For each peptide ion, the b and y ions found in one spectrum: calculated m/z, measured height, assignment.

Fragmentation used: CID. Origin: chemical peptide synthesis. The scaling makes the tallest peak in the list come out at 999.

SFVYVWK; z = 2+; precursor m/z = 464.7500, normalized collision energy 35
235.108: 370 (b2+), 333.192: 60 (y2+), 334.176: 130 (b3+), 347.700: 30 (y5++), 421.234: 30 (y6++), 432.261: 60 (y3+),
497.239: 20 (b4+), 595.324: 370 (y4+), 596.308: 130 (b5+), 694.392: 999 (y5+), 782.387: 20 (b6+)

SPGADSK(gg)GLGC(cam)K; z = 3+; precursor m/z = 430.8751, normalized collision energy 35
147.113: 30 (y1+), 185.092: 190 (b2+), 239.128: 30 (y4++), 242.114: 40 (b3+), 267.639: 20 (y5++), 307.143: 50 (y2+),
313.151: 90 (b4+), 364.165: 669 (y3+), 379.177: 170 (b7++), 388.708: 100 (y6++), 407.688: 80 (b8++), 464.230: 90 (b9++),
477.249: 210 (y4+), 489.737: 150 (y8++), 515.210: 80 (b6+), 525.256: 420 (y9++), 534.270: 969 (y5+), 553.767: 999 (y10++),
572.756: 80 (b11++), 602.293: 160 (y11++), 757.348: 20 (b7+), 814.369: 10 (b8+)

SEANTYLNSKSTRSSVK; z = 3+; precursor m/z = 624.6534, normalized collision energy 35
217.082: 80 (b2+), 288.119: 20 (b3+), 382.717: 10 (y7++), 402.162: 10 (b4+), 490.280: 20 (y9++), 503.210: 30 (b5+),
547.302: 70 (y10++), 576.346: 30 (y5+), 598.283: 30 (b11++), 603.844: 190 (y11++), 677.394: 20 (y6+), 685.375: 190 (y12++),
726.857: 30 (b13++), 735.899: 170 (y13++), 764.426: 60 (y7+), 770.374: 10 (b14++), 792.921: 320 (y14++), 813.890: 30 (b15++),
828.439: 999 (y15++), 863.424: 50 (b16++), 892.521: 10 (y8+), 893.400: 10 (b8+)

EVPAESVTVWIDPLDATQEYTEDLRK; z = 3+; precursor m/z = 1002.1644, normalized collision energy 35
813.399: 20 (b8+), 839.918: 140 (y14++), 897.431: 280 (y15++), 912.467: 80 (b9+), 953.973: 280 (y16++), 1047.013: 999 (y17++),
1096.547: 200 (y18++), 1098.547: 40 (b10+), 1147.071: 579 (y19++), 1196.605: 100 (y20++), 1211.631: 40 (b11+), 1240.121: 180 (y21++),
1304.642: 80 (y22++), 1340.161: 20 (y23++), 1388.687: 240 (y24++)

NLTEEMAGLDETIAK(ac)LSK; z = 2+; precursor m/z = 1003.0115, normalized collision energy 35
347.229: 50 (y3+), 458.225: 20 (b4+), 517.334: 170 (y4+), 523.790: 30 (y9++), 587.267: 30 (b5+), 588.372: 280 (y5+),
701.456: 220 (y6+), 709.882: 60 (y13++), 718.308: 120 (b6+), 774.403: 30 (y14++), 789.345: 230 (b7+), 802.503: 90 (y7+),
829.901: 30 (b15++), 838.924: 70 (y15++), 846.366: 40 (b8+), 886.443: 40 (b16++), 889.448: 130 (y16++), 929.959: 60 (b17++),
931.546: 190 (y8+), 945.990: 70 (y17++), 959.450: 999 (b9+), 1046.573: 609 (y9+), 1074.477: 90 (b10+), 1159.657: 200 (y10+),
1203.520: 50 (b11+), 1216.678: 869 (y11+), 1287.715: 340 (y12+), 1304.568: 110 (b12+), 1417.651: 80 (b13+), 1418.756: 230 (y13+),
1488.689: 90 (b14+), 1547.799: 110 (y14+), 1658.794: 180 (b15+), 1676.841: 80 (y15+), 1771.878: 130 (b16+), 1777.889: 30 (y16+),
1858.910: 60 (b17+)